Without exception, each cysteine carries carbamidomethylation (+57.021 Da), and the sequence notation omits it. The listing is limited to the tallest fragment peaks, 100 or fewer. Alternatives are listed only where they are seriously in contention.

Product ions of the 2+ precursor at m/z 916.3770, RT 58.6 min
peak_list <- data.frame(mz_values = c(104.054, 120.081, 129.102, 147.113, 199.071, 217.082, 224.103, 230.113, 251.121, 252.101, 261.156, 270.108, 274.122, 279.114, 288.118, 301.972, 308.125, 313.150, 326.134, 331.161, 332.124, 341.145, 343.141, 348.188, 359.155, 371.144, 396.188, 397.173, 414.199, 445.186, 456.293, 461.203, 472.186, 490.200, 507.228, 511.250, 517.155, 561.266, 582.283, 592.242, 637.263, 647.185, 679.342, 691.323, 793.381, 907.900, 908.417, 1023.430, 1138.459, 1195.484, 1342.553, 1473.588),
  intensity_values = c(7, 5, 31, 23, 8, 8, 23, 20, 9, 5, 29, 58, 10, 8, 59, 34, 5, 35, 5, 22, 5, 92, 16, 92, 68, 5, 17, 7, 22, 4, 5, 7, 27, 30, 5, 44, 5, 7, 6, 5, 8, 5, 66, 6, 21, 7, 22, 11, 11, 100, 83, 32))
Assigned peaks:
- 147.113: y_1+ +K
- 261.156: y_2+ +N
- 348.188: y_3+ +S
- 511.250: y_4+ +Y
- 582.283: y_5+ +A
- 679.342: y_6+ +P
- 793.381: y_7+ +N
- 908.417: y_8+ +D
- 1023.430: y_9+ +D
- 1138.459: y_10+ +D
- 1195.484: y_11+ +G
- 1342.553: y_12+ +F
- 1473.588: y_13+ +M
- 217.082: b_2+ +ES
- 288.118: b_3+ +A
- 359.155: b_4+ +A
- 490.200: b_5+ +M
- 637.263: b_6+ +F
- 129.102: y_1-H2O+
- 331.161: y_3-NH3+
- 199.071: b_2-H2O+
- 270.108: b_3-H2O+
- 341.145: b_4-H2O+
- 472.186: b_5-H2O+
- 230.113: internal SAA
- 251.121: internal MF-CO
- 274.122: internal AAM
- 279.114: internal MF
- 104.054: imm(M)
- 120.081: imm(F)
Best candidate: ESAAMFGDDDNPAYSNK
Assignment confidence: 99%
Mods: none
Theoretical neutral mass: 1830.7367 Da
Precursor error: +1.5 ppm
Intensity explained: 81%
Backbone bonds with an ion: 15 of 16
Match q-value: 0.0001
Protein: Exocyst complex component EXO84C (EXO84C, Q9SY60)
Position in protein: 264-280
Taxon: Arabidopsis thaliana
Precursor neutral mass: 1830.739 Da
Residues the ladder does not order: E1-S2

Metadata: The sample derives from Arabidopsis thaliana. Recorded for this sample: strain: Columbia-0; genotype: wild type. The digestion used trypsin. Instrument and fragmentation method: Q Exactive HF, HCD.